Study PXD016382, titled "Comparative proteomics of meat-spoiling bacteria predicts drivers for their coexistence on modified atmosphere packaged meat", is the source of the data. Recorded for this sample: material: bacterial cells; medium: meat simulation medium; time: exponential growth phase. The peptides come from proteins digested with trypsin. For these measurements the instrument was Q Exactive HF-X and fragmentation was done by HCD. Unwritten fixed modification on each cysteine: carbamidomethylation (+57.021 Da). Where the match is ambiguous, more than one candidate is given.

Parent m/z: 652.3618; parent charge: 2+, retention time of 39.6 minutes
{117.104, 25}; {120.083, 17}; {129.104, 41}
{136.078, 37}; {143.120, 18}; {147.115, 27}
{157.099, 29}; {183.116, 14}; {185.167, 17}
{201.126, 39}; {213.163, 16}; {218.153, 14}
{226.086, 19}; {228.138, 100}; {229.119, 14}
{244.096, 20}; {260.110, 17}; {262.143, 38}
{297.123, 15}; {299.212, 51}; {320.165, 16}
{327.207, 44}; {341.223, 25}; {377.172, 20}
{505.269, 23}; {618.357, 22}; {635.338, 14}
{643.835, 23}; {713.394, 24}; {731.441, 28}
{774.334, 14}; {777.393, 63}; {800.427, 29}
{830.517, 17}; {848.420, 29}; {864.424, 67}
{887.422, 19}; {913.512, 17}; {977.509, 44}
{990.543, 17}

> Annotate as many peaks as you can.
a_2: 129.104
y_1: 147.115
b_2: 157.099
b_3: 228.138
a_4: 299.212
b_4: 327.207
internal GAVI: 341.223
y_7-CH4SO: 713.394
y_7: 777.393
y_8-CH4SO: 800.427
y_8: 864.424
y_9-CH4SO: 913.512
y_9: 977.509

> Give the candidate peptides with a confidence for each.
VGAVISPGSEM[Oxidation]LK
How sure: firm

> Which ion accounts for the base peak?
Assignment for m/z 228.138: b_3, i.e. the first 3 residues (VGA), charge 1+.

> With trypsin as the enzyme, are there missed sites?
No missed sites.

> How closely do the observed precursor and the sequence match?
Compared with the calculated m/z (652.3499), the error amounts to +18.2 ppm.